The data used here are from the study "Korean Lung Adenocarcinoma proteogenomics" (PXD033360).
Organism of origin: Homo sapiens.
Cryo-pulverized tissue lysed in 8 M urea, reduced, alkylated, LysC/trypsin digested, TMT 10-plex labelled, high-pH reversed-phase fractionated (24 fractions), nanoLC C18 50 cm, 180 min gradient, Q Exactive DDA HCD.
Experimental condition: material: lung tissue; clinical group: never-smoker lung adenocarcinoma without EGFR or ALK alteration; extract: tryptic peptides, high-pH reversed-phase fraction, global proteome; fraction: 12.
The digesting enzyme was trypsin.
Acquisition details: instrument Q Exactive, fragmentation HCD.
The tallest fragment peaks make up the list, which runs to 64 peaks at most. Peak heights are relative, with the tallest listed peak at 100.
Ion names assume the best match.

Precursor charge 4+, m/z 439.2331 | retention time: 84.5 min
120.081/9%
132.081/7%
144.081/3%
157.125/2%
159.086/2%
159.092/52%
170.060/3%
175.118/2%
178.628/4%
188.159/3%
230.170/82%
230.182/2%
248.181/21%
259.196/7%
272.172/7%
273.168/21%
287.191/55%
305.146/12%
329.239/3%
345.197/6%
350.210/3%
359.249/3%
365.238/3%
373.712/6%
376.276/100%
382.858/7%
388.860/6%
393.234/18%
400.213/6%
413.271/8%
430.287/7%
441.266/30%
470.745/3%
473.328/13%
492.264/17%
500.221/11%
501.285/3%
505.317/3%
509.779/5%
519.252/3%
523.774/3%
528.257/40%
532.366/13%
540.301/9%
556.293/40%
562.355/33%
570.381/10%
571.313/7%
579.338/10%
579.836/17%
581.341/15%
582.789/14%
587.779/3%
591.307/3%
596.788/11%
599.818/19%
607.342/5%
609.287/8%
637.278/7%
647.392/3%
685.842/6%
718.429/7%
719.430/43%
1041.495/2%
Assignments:
y1	376.276
y2	562.355
y3^2	350.210
y7^2	571.313
y8^2	599.818
y8^3	400.213
y10^2	685.842
b1	287.191
b3	441.266
b4	556.293
b8^2	470.745
b9^2	528.257
b10^2	596.788
y1-NH3	359.249
y2-NH3^2	273.168
y8-NH3^2	591.307
b9-H2O^2	519.252
b10-H2O^2	587.779
a1	259.196
a3	413.271
immonium W	159.092
tag ion	230.170
Best candidate: [TMT6plex]-GPGDGGNRDHWK[TMT6plex] - 99%
Modifications: a TMT 6/10/11-plex tag on the N-terminus and a TMT 6/10/11-plex tag on K12; Molecular formula: C70[13C]8H118N22[15N]2O22; Precursor mass error: -1.6 ppm; Cleavages seen: 9 of 11; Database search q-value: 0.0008; Source protein: Eukaryotic translation initiation factor 4B (EIF4B, P23588); Protein positions: 546-557